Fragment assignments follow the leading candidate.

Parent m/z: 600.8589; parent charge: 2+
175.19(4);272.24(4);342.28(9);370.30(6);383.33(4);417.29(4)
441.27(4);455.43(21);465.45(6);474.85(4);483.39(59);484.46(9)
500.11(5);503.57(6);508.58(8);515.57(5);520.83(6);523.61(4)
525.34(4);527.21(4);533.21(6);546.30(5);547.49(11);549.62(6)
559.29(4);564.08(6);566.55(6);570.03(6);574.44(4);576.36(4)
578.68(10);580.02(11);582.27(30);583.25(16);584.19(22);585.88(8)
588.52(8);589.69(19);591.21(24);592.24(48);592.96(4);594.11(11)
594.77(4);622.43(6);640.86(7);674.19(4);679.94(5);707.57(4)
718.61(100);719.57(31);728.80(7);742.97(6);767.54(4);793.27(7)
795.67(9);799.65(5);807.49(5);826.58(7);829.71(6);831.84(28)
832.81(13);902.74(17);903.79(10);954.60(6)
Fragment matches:
- y1, 175.19
- y6, 718.61
- y7, 831.84
- y8, 902.74
- b5, 370.30
- b6, 483.39
- b9, 826.58
- b6-H2O, 465.45
- a5, 342.28
- a6, 455.43
- precursor-H2O 2+, 592.24
- b6 M+1, 484.46
- y6 M+1, 719.57
- y7 M+1, 832.81
- y8 M+1, 903.79
Best candidate: GAGLAIPVFSIR, near certain
PTMs: none; Chemical formula: C56H93N15O14; Calculated monoisotopic mass: 1199.7026 Da; Matched intensity: 50%; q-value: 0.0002; Precursor neutral mass: 1199.703 Da

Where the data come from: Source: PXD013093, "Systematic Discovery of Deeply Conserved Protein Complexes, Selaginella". The specimen is from Selaginella moellendorffii. Recorded for this sample: run type: fraction series; material: green tissue; extract: native protein extract, size exclusion chromatography; fraction: SEC fraction 03. Peptides were produced with trypsin as the protease. Source instrument: Orbitrap Fusion Lumos. Fragment m/z values are accurate only to about 0.5.